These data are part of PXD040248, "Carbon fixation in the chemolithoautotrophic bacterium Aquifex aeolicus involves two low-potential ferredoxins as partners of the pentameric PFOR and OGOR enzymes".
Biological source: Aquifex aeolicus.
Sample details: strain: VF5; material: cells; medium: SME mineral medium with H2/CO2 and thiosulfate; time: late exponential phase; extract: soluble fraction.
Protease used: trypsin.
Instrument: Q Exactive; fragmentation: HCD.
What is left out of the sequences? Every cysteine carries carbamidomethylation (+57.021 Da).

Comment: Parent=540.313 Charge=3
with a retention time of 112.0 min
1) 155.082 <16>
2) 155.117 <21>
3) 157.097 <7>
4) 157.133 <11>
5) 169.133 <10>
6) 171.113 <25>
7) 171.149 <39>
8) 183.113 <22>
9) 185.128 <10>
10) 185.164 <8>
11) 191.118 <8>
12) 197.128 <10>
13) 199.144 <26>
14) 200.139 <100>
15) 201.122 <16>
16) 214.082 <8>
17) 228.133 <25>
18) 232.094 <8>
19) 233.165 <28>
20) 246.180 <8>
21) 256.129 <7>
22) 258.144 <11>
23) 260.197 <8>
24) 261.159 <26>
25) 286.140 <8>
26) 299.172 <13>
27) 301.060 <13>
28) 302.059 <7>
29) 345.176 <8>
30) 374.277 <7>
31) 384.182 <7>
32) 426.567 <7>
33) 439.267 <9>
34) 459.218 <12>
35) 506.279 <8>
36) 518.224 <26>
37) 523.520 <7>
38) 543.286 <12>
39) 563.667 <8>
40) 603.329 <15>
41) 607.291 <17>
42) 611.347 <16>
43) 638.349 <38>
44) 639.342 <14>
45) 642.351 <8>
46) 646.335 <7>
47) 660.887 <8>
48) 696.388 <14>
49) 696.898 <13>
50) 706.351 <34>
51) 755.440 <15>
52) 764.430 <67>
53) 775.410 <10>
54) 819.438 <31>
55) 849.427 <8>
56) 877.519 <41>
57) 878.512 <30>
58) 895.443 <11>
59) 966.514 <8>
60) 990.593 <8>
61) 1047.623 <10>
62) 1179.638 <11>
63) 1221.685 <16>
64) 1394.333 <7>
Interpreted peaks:
374.277 → y3 +VKK
764.430 → y7
877.519 → y8 +L
439.267 → y8^2+
990.593 → y9 +I
1047.623 → y10 +G
1221.685 → y12 +SS
611.347 → y12^2+
660.887 → y13^2+ +V
696.388 → y14^2+ +A
228.133 → b2 +NI
299.172 → b3 +A
200.139 → a2
214.082 → int SSG-18
232.094 → int SSG
258.144 → int AVS
286.140 → int ADV
345.176 → int AVSS
Best candidate: NIAVSSGILGFADVKK
Estimated probability: 99%
PTMs: none; Chemical formula: C73H123N19O22; Calculated monoisotopic mass: 1617.9090 Da; Matched intensity: 35%; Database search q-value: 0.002; Order not shown by the fragments: N1-I2, G10-D13, V14-K16